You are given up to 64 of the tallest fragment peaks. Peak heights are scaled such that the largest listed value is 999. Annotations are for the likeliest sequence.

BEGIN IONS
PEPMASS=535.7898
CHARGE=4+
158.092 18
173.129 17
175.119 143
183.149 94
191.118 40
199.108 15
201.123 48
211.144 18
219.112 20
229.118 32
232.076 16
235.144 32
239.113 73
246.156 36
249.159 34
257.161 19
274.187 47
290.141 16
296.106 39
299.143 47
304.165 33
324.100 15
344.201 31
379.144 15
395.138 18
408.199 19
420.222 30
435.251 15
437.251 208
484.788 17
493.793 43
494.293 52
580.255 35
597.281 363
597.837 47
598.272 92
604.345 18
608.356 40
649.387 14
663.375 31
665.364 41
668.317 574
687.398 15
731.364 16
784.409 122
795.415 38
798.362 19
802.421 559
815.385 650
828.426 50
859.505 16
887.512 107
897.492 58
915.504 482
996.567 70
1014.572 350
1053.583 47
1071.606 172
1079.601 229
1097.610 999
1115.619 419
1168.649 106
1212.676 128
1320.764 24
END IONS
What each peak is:
mz,ion
175.12,y1+ +R
274.19,y2+ +V
597.28,y4+ +C[Carbamidomethyl]Y
299.14,y4++
668.32,y5+ +A
815.39,y6+ +F
408.20,y6++
239.11,b2+ +HT
437.25,b4+ +VV
687.40,b6+ +LH
344.20,b6++
802.42,b7+ +D
915.50,b8+ +L
1014.57,b9+ +V
1115.62,b10+ +T
1212.68,b11+ +P
663.38,b12++ +I
158.09,y1-NH3+
257.16,y2-NH3+
420.22,y3-NH3+
580.26,y4-NH3+
798.36,y6-NH3+
784.41,b7-H2O+
897.49,b8-H2O+
996.57,b9-H2O+
1097.61,b10-H2O+
597.84,b11-H2O++
887.51,a8+
173.13,internal-TV-CO
183.15,internal-PI-CO
191.12,internal-FA-CO
199.11,internal-TP
201.12,internal-TV
211.14,internal-PI
219.11,internal-FA
229.12,internal-DL
232.08,internal-AC[Carbamidomethyl]
296.11,internal-C[Carbamidomethyl]Y-CO
324.10,internal-C[Carbamidomethyl]Y
379.14,internal-FAC[Carbamidomethyl]
395.14,internal-AC[Carbamidomethyl]Y
Top candidate: HTVVLHDLVTPIFAC[Carbamidomethyl]YVR
Assignment confidence: secure, 99%
Monoisotopic mass: 2139.1299 Da; Mass error: +0.1 ppm; Bonds covered: 13 of 17; Species: Nematostella vectensis

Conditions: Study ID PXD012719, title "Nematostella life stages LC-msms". The biological source of the sample is Nematostella vectensis. The enzyme used for digestion was trypsin. Instrument = Q Exactive. Fragment peaks have been charge-reduced to 1+ wherever their charge could be determined.